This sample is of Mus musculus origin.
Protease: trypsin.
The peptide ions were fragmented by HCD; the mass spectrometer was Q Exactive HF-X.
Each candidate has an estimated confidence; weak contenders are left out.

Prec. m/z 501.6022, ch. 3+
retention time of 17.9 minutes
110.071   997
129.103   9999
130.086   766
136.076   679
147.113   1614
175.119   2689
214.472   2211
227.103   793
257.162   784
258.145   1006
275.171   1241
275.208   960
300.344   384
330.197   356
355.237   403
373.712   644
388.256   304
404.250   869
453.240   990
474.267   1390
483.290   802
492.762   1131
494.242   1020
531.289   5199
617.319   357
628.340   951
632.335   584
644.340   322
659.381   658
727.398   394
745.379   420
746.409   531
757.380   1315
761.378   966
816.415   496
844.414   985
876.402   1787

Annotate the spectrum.
175.119: y1 +R
474.267: y4 +PTT
531.289: y5 +G
659.381: y6 +K
330.197: y6^2
746.409: y7 +S
373.712: y7^2
617.319: y11^2
628.340: b5
757.380: b6 +E
844.414: b7 +S

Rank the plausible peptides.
{"IRTEQESKGPTTR": "secure, 99%"}

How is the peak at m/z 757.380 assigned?
The peak at m/z 757.380 comes from b6, that is, the first 6 residues (IRTEQE), charge 1+.

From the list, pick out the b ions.
b5, b6 and b7.